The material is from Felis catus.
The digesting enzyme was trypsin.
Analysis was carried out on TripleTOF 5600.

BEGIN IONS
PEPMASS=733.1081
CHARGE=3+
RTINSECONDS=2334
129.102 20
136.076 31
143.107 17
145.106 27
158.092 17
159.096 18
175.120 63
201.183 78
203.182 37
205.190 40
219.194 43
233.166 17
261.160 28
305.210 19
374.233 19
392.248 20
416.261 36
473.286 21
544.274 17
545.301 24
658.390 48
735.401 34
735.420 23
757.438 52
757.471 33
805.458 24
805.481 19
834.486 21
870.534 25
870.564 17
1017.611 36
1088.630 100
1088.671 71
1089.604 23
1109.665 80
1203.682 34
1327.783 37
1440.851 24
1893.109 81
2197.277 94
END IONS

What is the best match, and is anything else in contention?
(itraq8)-SGK(itraq8)LDAFLVLEQLR
Assignment confidence: 99%

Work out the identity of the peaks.
158.092 is y1-NH3 | 175.120 is y1 | 233.166 is internal FL-CO | 261.160 is internal FL | 305.210 is tag ion | 392.248 is b1 | 416.261 is y3 | 545.301 is y4 | 658.390 is y5 | 757.471 is y6 | 870.534 is y7 | 1017.611 is y8 | 1088.630 is y9 | 1109.665 is b5 | 1203.682 is y10 | 1327.783 is b7 | 1440.851 is b8 | 1893.109 is b12-NH3

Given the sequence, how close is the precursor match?
Taking 733.1103 as the calculated m/z, the error equals -3.0 ppm.

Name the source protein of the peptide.
Myosin heavy chain 11 (MYH11, A0ABI7XLU1), residues 694 to 707.

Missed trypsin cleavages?
Total missed: 1 (after K3).

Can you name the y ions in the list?
y1, y3, y4, y5, y6, y7, y8, y9 and y10.